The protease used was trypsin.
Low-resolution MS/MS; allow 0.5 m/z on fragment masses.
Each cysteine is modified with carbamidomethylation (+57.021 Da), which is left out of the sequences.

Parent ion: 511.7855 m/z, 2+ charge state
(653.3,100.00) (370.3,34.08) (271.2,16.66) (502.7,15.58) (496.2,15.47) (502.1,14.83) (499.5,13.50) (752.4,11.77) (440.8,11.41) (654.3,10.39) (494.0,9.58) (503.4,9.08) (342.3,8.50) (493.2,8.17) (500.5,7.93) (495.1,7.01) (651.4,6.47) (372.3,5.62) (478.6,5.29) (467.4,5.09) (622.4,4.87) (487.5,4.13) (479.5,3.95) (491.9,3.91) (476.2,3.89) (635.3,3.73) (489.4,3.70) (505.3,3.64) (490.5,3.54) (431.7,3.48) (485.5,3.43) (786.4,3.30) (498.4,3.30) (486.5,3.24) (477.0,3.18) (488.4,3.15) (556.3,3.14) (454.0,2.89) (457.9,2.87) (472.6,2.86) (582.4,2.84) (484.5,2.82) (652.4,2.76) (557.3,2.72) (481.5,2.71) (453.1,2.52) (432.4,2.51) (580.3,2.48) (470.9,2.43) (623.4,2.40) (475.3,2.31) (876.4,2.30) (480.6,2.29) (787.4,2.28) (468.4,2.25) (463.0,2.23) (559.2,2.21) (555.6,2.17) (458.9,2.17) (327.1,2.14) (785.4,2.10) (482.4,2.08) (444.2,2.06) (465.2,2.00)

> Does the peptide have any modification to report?
No modifications to list.

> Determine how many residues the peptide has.
The peptide is 10 residues long.

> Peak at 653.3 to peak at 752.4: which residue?
The step is 99.1; valine (V) has residue mass 99.1 and matches it.

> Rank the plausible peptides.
{"AAQVPPSPQK": 0.99}

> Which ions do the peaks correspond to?
653.3: y6
370.3: b4
271.2: b3
502.7: p-H2O 2+
752.4: y7
440.8: y8 2+
654.3: y6 isotope
342.3: a4
651.4: b7
372.3: y3
467.4: b5
556.3: y5
652.4: b7 isotope

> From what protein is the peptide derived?
Dihydrolipoamide acetyltransferase component of pyruvate dehydrogenase complex (A0A8W8NHE3), residues 217 to 226; the same sequence is also encoded elsewhere (other genes: 3).

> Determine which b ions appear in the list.
b3, b4, b5 and b7.